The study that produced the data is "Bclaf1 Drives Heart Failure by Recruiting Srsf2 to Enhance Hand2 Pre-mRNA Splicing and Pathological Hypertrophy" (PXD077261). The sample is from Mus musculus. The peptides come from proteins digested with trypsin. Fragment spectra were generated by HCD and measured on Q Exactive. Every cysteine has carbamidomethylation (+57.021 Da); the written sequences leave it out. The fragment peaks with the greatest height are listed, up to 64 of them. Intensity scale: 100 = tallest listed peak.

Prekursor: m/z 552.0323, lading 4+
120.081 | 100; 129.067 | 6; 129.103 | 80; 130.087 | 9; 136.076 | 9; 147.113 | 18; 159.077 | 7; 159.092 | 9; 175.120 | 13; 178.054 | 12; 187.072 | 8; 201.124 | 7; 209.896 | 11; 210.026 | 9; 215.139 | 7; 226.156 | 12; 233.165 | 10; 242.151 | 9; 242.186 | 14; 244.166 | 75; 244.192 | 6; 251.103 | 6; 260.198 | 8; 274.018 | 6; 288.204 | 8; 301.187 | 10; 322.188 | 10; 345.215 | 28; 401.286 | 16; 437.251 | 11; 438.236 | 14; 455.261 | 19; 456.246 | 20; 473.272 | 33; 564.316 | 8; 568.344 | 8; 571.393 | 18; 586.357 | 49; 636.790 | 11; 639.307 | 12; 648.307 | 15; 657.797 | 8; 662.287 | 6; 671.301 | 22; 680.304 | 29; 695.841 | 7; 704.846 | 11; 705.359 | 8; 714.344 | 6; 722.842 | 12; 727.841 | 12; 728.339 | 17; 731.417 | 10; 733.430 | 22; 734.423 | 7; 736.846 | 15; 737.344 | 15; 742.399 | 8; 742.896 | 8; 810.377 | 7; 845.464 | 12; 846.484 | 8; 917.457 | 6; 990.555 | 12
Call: LKGEM(ox)M(ox)DLQHGSLFLQTPK
Estimated confidence: high, 99%
Modifications: oxidation on M5 and oxidation on M6 | Molecular formula: C96H157N25O30S2 | Monoisotopic mass: 2204.0970 Da | Precursor error: +1.4 ppm | Matched intensity: 67% | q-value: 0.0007 | From protein: L-lactate dehydrogenase B chain (Ldhb, P16125) | Residues: 59-77 | Observed mass: 2204.100 Da | Order not shown by the fragments: L1-K2, G3-M6, D7-Q9
Assigned peaks: imm. F = 120.081, y1-H2O = 129.103, y1-NH3 = 130.087, y1 = 147.113, internal-GE-CO = 159.077, internal-GE = 187.072, internal-SL = 201.124, y2-H2O = 226.156, internal-LQ = 242.151, b2 = 242.186, y2 = 244.166, y3 = 345.215, y4-H2O = 455.261, y4-NH3 = 456.246, y4 = 473.272, y10^2+ = 564.316, y5-H2O = 568.344, y5 = 586.357, b11^2+ = 636.790, b12-H2O^2+ = 671.301, b12^2+ = 680.304, b13-H2O^2+ = 727.841, b13-NH3^2+ = 728.339, y6 = 733.430, b13^2+ = 736.846, b13^2+ isotope = 737.344, y13^2+ = 742.399, y13^2+ isotope = 742.896, b14^2+ = 810.377, y9 = 990.555